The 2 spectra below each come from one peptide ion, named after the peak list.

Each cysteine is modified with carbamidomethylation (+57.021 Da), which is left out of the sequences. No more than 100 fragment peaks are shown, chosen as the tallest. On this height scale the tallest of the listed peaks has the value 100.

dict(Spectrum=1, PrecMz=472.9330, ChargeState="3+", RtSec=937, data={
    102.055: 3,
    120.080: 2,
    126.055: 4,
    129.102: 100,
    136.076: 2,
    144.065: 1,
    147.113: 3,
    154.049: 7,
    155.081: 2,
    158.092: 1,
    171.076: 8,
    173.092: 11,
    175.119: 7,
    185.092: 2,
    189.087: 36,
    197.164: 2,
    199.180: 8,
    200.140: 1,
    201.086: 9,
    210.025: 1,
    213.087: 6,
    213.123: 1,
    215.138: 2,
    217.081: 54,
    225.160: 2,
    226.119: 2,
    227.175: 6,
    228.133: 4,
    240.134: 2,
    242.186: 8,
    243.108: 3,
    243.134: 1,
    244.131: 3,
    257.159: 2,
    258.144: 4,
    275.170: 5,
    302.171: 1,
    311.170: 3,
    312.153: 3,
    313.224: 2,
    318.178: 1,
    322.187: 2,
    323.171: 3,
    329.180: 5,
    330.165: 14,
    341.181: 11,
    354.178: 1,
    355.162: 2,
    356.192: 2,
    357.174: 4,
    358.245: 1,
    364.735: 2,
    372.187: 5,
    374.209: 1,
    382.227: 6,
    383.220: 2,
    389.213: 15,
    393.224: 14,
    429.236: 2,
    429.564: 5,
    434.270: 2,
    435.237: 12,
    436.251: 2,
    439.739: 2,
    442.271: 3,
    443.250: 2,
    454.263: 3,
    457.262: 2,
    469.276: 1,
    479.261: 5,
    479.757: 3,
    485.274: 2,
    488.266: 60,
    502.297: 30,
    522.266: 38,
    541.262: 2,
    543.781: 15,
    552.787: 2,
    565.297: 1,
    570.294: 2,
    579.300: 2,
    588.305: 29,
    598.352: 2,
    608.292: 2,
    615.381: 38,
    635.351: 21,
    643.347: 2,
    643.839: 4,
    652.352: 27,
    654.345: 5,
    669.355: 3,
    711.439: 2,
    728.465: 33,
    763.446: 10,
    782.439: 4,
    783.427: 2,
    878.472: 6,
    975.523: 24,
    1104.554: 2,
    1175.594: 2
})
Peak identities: 102.06 (immonium E), 120.08 (immonium F), 158.09 (y1-NH3), 175.12 (y1), 213.12 (b4-NH3 2+), 225.16 (b2-NH3), 242.19 (b2), 311.17 (internal KAE-H2O), 313.22 (b3), 318.18 (y5 2+), 322.19 (y2), 329.18 (internal KAE), 341.18 (internal PDK), 382.23 (y6 2+), 393.22 (y3), 435.24 (y11 3+), 439.74 (y7 2+), 454.26 (internal PDKI), 479.26 (y8-H2O 2+), 479.76 (y8-NH3 2+), 488.27 (y8 2+), 522.27 (y4), 543.78 (y9-H2O 2+), 552.79 (y9 2+), 579.30 (y10-H2O 2+), 588.31 (y10 2+), 635.35 (y5), 643.35 (y11-H2O 2+), 643.84 (y11-NH3 2+), 652.35 (y11 2+), 654.35 (b6), 763.45 (y6), 782.44 (b7), 878.47 (y7), 975.52 (y8), 1175.59 (y10)
Proposed sequence: IKAEPDKIEAFR
Confidence: almost certain
Cleavages seen: 11 of 11

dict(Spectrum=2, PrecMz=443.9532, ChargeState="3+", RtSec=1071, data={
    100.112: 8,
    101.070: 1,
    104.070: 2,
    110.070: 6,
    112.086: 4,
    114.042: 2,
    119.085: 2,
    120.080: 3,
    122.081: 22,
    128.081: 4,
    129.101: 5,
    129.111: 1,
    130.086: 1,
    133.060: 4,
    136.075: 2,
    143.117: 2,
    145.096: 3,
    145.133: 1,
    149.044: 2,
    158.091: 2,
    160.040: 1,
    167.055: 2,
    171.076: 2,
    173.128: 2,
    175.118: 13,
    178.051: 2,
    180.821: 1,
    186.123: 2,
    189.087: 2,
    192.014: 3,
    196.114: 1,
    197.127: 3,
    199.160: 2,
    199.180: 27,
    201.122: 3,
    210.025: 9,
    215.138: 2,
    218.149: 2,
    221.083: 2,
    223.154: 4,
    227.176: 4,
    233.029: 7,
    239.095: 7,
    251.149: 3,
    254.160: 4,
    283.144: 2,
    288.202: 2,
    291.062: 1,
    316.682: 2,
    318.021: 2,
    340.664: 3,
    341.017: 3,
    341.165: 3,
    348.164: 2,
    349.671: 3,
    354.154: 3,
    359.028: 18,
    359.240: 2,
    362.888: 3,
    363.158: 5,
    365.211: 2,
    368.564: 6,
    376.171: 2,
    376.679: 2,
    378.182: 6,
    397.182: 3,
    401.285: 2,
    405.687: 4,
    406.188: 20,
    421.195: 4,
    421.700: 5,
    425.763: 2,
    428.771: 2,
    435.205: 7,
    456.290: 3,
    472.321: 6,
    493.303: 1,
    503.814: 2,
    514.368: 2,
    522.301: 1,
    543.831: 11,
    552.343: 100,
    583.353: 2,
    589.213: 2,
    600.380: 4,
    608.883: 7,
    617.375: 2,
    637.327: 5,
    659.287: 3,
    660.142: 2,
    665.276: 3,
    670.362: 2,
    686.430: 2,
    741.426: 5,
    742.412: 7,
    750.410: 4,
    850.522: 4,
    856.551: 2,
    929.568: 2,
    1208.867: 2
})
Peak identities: 101.07 (immonium Q), 110.07 (immonium H), 112.09 (immonium R-NH3), 158.09 (y1-NH3), 175.12 (y1), 199.18 (a2), 227.18 (b2), 288.20 (y2), 359.24 (y3), 368.56 (y9 3+), 425.76 (y7 2+), 472.32 (y4), 503.81 (y8 2+), 543.83 (y9-NH3 2+), 552.34 (y9 2+), 583.35 (y5-NH3), 600.38 (y5), 608.88 (y10 2+), 850.52 (y7)
Proposed sequence: IIPRHLQLAIR
Confidence: almost certain
Cleavages seen: 9 of 10

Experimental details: The sample analysed here came from Homo sapiens. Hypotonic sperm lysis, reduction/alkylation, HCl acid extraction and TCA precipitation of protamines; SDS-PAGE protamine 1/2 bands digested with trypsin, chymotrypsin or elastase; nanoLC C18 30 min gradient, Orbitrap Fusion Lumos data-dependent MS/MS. Proteins were cut into peptides with trypsin. Instrument used: Orbitrap Fusion Lumos.